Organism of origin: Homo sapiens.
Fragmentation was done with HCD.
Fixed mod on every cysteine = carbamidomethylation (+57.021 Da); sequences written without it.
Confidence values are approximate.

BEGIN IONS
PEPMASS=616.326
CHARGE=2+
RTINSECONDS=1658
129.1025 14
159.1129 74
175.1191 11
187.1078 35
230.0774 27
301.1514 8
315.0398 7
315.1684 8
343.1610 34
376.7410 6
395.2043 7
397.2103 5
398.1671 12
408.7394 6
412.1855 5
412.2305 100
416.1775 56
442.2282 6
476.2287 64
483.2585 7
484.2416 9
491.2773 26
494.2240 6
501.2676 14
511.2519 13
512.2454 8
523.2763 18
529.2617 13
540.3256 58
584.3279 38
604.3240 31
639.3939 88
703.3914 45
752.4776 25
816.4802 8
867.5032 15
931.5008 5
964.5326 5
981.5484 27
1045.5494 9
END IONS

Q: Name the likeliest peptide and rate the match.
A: SVNDIVKPGM[Oxidation]R
Chance of being right: 0.99
Could also be: none

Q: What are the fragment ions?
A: 412.2305 (y4-CH4SO), 639.3939 (y6-CH4SO), 159.1129 (a2), 476.2287 (y4), 540.3256 (y5-CH4SO), 416.1775 (b4), 703.3914 (y6), 584.3279 (parent-CH4SO²⁺), 187.1078 (b2), 343.1610 (int(NDI)), 604.3240 (y5), 981.5484 (y9-CH4SO), 230.0774 (int(ND)), 491.2773 (y9-CH4SO²⁺), 752.4776 (y7-CH4SO), 523.2763 (y9²⁺), 867.5032 (y8-CH4SO), 501.2676 (a5), 529.2617 (b5), 511.2519 (b5-H2O), 398.1671 (b4-H2O), 175.1191 (y1), 1045.5494 (y9), 301.1514 (b3), 816.4802 (y7), 442.2282 (int(VNDI)), 376.7410 (y7-CH4SO²⁺), 408.7394 (y7²⁺), 931.5008 (y8)

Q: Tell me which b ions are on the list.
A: b2, b3, b4 and b5.

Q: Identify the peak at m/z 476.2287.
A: The ion y4 accounts for m/z 476.2287: the last 4 residues (PGMR), charge 1+.